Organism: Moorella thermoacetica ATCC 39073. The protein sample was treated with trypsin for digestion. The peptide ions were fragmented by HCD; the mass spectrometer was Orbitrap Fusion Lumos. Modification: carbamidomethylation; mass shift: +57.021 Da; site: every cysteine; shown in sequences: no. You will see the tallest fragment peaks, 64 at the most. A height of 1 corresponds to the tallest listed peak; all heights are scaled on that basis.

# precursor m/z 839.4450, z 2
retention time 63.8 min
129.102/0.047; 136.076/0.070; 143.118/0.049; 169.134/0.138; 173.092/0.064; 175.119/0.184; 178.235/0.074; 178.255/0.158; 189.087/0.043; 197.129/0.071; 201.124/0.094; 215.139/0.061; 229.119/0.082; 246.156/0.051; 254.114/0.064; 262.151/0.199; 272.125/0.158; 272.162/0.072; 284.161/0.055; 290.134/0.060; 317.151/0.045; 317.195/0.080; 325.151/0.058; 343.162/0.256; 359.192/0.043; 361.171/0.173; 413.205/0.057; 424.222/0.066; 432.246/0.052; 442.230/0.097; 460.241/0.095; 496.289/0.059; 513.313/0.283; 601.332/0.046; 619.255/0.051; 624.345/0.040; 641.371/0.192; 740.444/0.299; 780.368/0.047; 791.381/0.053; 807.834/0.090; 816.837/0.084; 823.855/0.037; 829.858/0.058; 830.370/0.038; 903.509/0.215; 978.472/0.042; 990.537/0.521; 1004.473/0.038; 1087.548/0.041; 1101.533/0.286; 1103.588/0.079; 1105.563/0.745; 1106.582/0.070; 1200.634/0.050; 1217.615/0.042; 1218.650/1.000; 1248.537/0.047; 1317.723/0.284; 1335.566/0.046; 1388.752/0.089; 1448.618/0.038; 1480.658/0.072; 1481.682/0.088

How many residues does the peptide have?
16 amino acid residues.

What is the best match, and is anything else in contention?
{"TSTAVLN(+0.98)SYVQPVAAR": "firm"}

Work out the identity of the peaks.
175.119 [y1], 246.156 [y2], 317.195 [y3], 513.313 [y5], 641.371 [y6], 740.444 [y7], 903.509 [y8], 990.537 [y9], 1105.563 [y10], 1218.650 [y11], 1317.723 [y12], 1388.752 [y13], 189.087 [b2], 290.134 [b3], 361.171 [b4], 460.241 [b5], 496.289 [y5-NH3], 624.345 [y6-NH3], 1087.548 [y10-H2O], 1200.634 [y11-H2O], 272.125 [b3-H2O], 343.162 [b4-H2O], 442.230 [b5-H2O], 432.246 [a5], 169.134 [internal-PV-CO], 173.092 [internal-TA], 197.129 [internal-PV], 201.124 [internal-LN(+0.98)-CO], 229.119 [internal-LN(+0.98)], 272.162 [internal-TAV], 359.192 [internal-STAV], 136.076 [immonium Y]

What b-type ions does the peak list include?
b2, b3, b4 and b5.

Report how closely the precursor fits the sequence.
Calculated m/z: 839.4440; error: +1.2 ppm.

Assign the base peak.
The ion at m/z 1218.650 is y11, corresponding to the last 11 residues (LNSYVQPVAAR), charge 1+.

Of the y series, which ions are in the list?
y1, y2, y3, y5, y6, y7, y8, y9, y10, y11, y12 and y13.